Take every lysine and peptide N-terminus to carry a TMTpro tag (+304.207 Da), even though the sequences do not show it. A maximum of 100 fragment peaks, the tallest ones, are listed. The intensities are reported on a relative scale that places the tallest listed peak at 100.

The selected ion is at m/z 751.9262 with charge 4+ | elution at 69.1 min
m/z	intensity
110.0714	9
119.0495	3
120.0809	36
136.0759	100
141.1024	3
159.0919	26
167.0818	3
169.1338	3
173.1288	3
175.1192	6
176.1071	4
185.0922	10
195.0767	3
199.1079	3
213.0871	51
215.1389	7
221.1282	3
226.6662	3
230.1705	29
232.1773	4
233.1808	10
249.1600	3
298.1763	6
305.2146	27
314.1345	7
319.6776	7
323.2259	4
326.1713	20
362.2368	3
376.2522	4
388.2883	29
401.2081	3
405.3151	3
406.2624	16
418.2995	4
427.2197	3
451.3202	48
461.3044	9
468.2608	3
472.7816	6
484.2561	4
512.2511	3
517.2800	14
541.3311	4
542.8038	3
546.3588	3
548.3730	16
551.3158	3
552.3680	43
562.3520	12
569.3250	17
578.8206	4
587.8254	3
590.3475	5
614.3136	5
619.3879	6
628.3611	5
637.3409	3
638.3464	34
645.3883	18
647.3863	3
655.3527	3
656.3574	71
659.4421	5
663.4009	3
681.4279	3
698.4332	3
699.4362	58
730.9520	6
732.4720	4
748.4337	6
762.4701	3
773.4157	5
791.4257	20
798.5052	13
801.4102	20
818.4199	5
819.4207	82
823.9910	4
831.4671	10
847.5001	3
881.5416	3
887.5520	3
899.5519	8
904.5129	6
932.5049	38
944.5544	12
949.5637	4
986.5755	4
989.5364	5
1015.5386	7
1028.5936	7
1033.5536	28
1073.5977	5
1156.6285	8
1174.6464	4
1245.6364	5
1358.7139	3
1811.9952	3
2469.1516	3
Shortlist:
1) TYSYLTPDLWKETVFTK	0.99
Modified residues: only the fixed ones
Elemental formula: C124[13C]21H221N23[15N]6O38
Calculated monoisotopic mass: 3003.6779 Da
Error: -0.7 ppm
Matched intensity: 76%
From protein: Small ribosomal subunit protein uS5 (RPS2, P15880)
Protein's organism: Homo sapiens
Observed mass: 3003.676 Da
Residues the ladder does not order: P7-D8
Peak labels:
136.0759 → immonium Y
819.4207 → b4
656.3574 → b3
699.4362 → y3
213.0871 → int. PD
451.3202 → y1
552.3680 → y2
932.5049 → b5
120.0809 → immonium F
638.3464 → b3-H2O
1033.5536 → b6
305.2146 → tag ion
159.0919 → immonium W
326.1713 → int. PDL
791.4257 → a4
801.4102 → b4-H2O
645.3883 → int. KET-H2O
569.3250 → b2
406.2624 → b1
798.5052 → y4
944.5544 → int. PDLWK
562.3520 → int. KE
185.0922 → int. PD-CO
899.5519 → y5
215.1389 → int. LT
1028.5936 → y6
314.1345 → int. TPD
1015.5386 → b6-H2O
619.3879 → int. WK
904.5129 → a5
730.9520 → y7^2+
748.4337 → int. WKE
1073.5977 → int. PDLWKE
628.3611 → a3
1245.6364 → b8
823.9910 → y8^2+
986.5755 → y11^2+
541.3311 → a2
732.4720 → int. LWK
847.5001 → int. DLWK
199.1079 → int. TP
762.4701 → int. KETV
881.5416 → y5-H2O
1358.7139 → b9
681.4279 → y3-H2O
427.2197 → int. LTPD
551.3158 → b2-H2O
512.2511 → int. PDLW
663.4009 → int. KET

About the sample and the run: Material from Homo sapiens was analysed. The digest was prepared with trypsin. Precursors were fragmented using HCD; instrument: Orbitrap Exploris 480.